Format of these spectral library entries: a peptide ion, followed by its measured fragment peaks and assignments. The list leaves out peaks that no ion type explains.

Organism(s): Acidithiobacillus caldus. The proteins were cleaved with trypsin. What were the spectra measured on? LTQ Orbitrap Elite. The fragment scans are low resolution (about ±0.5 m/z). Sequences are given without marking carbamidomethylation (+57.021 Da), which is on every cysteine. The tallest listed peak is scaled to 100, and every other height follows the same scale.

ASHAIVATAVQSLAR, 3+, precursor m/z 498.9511
175.00 10 y1
246.10 43 y2
337.19 15 y6++
359.19 31 y3
402.70 36 b9-H2O++
411.71 35 b9++
446.25 71 y4
461.27 92 b10++
560.28 38 b12-NH3++ or b12-H2O++
568.80 32 b12++
574.34 100 y5
616.36 23 b13-H2O++
625.34 25 b13++
655.39 23 y6-H2O
673.34 48 y6
751.47 14 b8
804.48 11 b9-H2O
822.47 23 b9
Match confidence: confident, 99%

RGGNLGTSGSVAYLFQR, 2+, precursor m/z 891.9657
433.29 13 y3-NH3
450.38 7 y3
470.31 8 a5
628.46 10 a7
656.43 7 b7
813.97 13 y16++
870.56 58 b10-NH3
883.02 100 prec-H2O++
958.60 19 a11
969.50 8 b11-NH3
986.63 16 b11
1057.65 42 b12
1058.72 18 b12 isotope
1127.66 15 y10
1128.61 6 y10 isotope
1192.78 13 a13
1203.72 11 b13-NH3
1220.67 30 b13
1221.73 6 b13 isotope
1285.72 14 y12
1305.80 10 a14
1316.74 8 b14-NH3
1333.78 25 b14
1334.76 18 b14 isotope
1480.98 24 b15
1608.84 26 b16
Match confidence: confident, 99%